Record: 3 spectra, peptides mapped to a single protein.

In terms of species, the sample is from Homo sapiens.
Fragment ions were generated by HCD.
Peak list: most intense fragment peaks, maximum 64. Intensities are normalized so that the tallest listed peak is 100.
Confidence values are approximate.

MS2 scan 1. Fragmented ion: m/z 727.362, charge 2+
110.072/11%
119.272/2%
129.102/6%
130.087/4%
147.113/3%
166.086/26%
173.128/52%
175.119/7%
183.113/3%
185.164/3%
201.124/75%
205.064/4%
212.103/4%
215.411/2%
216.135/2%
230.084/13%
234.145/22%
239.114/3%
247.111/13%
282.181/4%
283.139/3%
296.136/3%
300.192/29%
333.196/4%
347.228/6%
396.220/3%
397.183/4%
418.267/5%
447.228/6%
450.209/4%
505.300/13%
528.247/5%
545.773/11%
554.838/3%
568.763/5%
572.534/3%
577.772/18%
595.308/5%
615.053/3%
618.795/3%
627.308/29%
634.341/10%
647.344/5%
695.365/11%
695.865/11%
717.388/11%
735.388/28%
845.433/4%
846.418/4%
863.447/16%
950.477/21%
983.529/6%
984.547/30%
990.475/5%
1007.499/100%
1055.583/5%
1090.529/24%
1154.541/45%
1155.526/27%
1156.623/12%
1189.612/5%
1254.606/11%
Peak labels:
* 147.113 = y1 +K
* 234.145 = y2 +S
* 347.228 = y3 +L
* 418.267 = y4 +A
* 505.300 = y5 +S
* 634.341 = y6 +E
* 735.388 = y7 +T
* 863.447 = y8 +Q
* 950.477 = y9 +S
* 1007.499 = y10 +G
* 1154.541 = y11 +M(+15.99)
* 577.772 = y11 2+
* 627.308 = y12 2+ +V
* 201.124 = b2 +SL
* 300.192 = b3 +V
* 447.228 = b4 +M(+15.99)
* 129.102 = y1-H2O
* 130.087 = y1-NH3
* 216.135 = y2-H2O
* 845.433 = y8-H2O
* 846.418 = y8-NH3
* 990.475 = y10-NH3
* 545.773 = y11-CH4SO 2+
* 568.763 = y11-H2O 2+
* 1189.612 = y12-CH4SO
* 595.308 = y12-CH4SO 2+
* 618.795 = y12-NH3 2+
* 183.113 = b2-H2O
* 282.181 = b3-H2O
* 173.128 = a2
* 695.365 = precursor-CH4SO 2+
* 205.064 = internal M(+15.99)G
* 247.111 = internal VM(+15.99)
* 695.865 = precursor-CH4SO 2+ isotope
Peptide matches:
1. SLVM(+15.99)GSQTESALSK | 99%

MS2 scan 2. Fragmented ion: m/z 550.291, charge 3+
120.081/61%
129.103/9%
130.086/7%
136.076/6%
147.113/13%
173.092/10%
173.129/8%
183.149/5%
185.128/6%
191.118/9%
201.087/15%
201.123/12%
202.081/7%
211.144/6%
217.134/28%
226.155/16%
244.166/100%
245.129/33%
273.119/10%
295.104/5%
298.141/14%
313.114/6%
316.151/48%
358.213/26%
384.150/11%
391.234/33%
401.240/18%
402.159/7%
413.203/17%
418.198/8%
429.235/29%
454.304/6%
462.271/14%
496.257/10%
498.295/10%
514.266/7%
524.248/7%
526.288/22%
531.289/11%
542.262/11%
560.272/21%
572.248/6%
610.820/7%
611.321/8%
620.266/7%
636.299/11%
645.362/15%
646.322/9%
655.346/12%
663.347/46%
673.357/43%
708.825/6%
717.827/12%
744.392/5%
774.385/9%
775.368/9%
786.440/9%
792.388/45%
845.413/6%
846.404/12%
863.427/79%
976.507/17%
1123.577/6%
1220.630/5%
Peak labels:
* 147.113 = y1 +K
* 244.166 = y2 +P
* 391.234 = y3 +F
* 462.271 = y4 +A
* 663.347 = y6 +NS
* 792.388 = y7 +E
* 863.427 = y8 +A
* 976.507 = y9 +L
* 1123.577 = y10 +F
* 1220.630 = y11 +P
* 610.820 = y11 2+
* 201.123 = b2 +IS
* 316.151 = b3 +D
* 429.235 = b4 +L
* 526.288 = b5 +P
* 673.357 = b6 +F
* 786.440 = b7 +L
* 129.103 = y1-H2O
* 130.086 = y1-NH3
* 226.155 = y2-H2O
* 531.289 = y5-H2O
* 646.322 = y6-NH3
* 774.385 = y7-H2O
* 775.368 = y7-NH3
* 845.413 = y8-H2O
* 846.404 = y8-NH3
* 298.141 = b3-H2O
* 655.346 = b6-H2O
* 173.129 = a2
* 401.240 = a4
* 498.295 = a5
* 645.362 = a6
* 173.092 = internal AE-CO
* 183.149 = internal LP-CO
* 185.128 = internal LA
* 201.087 = internal AE
* 202.081 = internal NS
* 211.144 = internal LP
* 217.134 = internal PF-CO
* 245.129 = internal PF
* 273.119 = internal NSA
* 358.213 = internal LPF
* 402.159 = internal AENS
* 413.203 = internal SDLP
* 120.081 = F immonium
* 611.321 = y11 2+ isotope
Peptide matches:
1. ISDLPFLAENSAFPK | 99%

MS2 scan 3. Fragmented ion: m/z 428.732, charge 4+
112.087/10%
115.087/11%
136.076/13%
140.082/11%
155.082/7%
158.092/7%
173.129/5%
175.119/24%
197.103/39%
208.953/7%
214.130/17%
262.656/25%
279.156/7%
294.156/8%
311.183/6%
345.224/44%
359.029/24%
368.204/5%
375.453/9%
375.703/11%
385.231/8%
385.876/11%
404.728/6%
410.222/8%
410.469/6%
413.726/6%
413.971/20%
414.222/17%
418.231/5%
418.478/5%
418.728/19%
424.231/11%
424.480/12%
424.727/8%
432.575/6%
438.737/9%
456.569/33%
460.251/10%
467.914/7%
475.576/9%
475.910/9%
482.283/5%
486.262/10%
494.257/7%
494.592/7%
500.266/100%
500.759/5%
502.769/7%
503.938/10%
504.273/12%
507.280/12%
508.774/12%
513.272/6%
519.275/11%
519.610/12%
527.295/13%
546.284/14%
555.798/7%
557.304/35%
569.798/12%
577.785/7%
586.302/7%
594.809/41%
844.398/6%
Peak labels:
* 175.119 = y1 +R
* 345.224 = y3 +GL
* 460.251 = y4 +D
* 557.304 = y5 +P
* 279.156 = y5 2+
* 438.737 = y7 2+ +YR
* 502.769 = y8 2+ +Q
* 546.284 = y9 2+ +S
* 594.809 = y10 2+ +P
* 467.914 = y12 3+ +GR
* 375.453 = y13 4+ +P
* 214.130 = b2 +GR
* 311.183 = b3 +P
* 368.204 = b4 +G
* 262.656 = b5 2+ +R
* 418.728 = b8 2+ +PSQ
* 385.876 = b10 3+ +YR
* 418.231 = b11 3+ +P
* 456.569 = b12 3+ +D
* 475.576 = b13 3+ +G
* 513.272 = b14 3+ +L
* 158.092 = y1-NH3
* 494.257 = y8-NH3 2+
* 586.302 = y10-NH3 2+
* 197.103 = b2-NH3
* 294.156 = b3-NH3
* 507.280 = b5-NH3
* 569.798 = b10-NH3 2+
* 424.231 = precursor-H2O 4+
* 424.480 = precursor-NH3 4+
* 155.082 = internal PG
* 112.087 = R-NH3 immonium
* 136.076 = Y immonium
* 375.703 = y13 4+ isotope
* 424.727 = precursor-NH3 4+ isotope
* 475.910 = b13 3+ isotope
Peptide matches:
1. GRPGRPSQYRPDGLR | 99%

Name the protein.
Ligand-dependent corepressor (LCOR, Q96JN0).

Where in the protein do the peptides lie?
GRPGRPSQYRPDGLR (111-125), ISDLPFLAENSAFPK (218-232), SLVMGSQTESALSK (277-290).

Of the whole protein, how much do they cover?
44 of 433 residues, which is 10%.